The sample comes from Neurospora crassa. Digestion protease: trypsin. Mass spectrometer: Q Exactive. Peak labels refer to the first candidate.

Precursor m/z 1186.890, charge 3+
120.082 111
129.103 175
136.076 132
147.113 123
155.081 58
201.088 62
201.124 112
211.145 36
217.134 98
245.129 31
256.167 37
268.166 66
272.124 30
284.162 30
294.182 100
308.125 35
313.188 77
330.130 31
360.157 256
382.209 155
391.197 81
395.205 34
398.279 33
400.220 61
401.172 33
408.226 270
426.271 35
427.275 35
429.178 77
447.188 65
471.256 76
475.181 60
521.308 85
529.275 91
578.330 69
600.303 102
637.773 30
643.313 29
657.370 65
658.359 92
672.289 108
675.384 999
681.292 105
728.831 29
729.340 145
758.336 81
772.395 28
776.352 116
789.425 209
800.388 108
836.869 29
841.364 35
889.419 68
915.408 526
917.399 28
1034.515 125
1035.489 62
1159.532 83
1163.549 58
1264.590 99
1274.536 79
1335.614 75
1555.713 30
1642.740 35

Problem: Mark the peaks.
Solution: {"y1": 147.113, "y2": 294.182, "y3": 408.226, "y4": 521.308, "y5": 578.330, "y6": 675.384, "y7": 789.425, "y9": 1034.515, "y10": 1163.549, "y11": 1264.590, "y12": 1335.614, "y14": 1555.713, "y15": 1642.740, "b4": 400.220, "b5": 471.256, "b6": 600.303, "b7": 729.340, "b8": 800.388, "b9": 915.408, "b11": 1159.532, "b12": 1274.536, "b12(2+)": 637.773, "b13(2+)": 681.292, "y1-H2O": 129.103, "y3-NH3": 391.197, "y6-NH3": 658.359, "y7-NH3": 772.395, "b4-H2O": 382.209, "b13-H2O(2+)": 672.289, "b14-H2O(2+)": 728.831, "b16-H2O(2+)": 836.869, "internal-PG": 155.081, "internal-AE": 201.088, "internal-SL": 201.124, "internal-PF-CO": 217.134, "internal-PF": 245.129, "internal-PGL": 268.166, "internal-AAE": 272.124, "internal-SGY": 308.125, "internal-EAE": 330.130, "internal-DPF": 360.157, "internal-PFDS": 447.188, "internal-DPFD": 475.181, "internal-PGLNF": 529.275, "Imm-F": 120.082, "Imm-Y": 136.076}

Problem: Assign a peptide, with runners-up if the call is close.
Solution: KAAEAEEADPFDSLTDLISGYATENMNPGLNFK (high, 99%)

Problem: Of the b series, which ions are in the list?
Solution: b4, b5, b6, b7, b8, b9, b11, b12 and b13.

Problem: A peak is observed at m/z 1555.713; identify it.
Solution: m/z 1555.713 is y14: the last 14 residues (GYATENMNPGLNFK), charge 1+.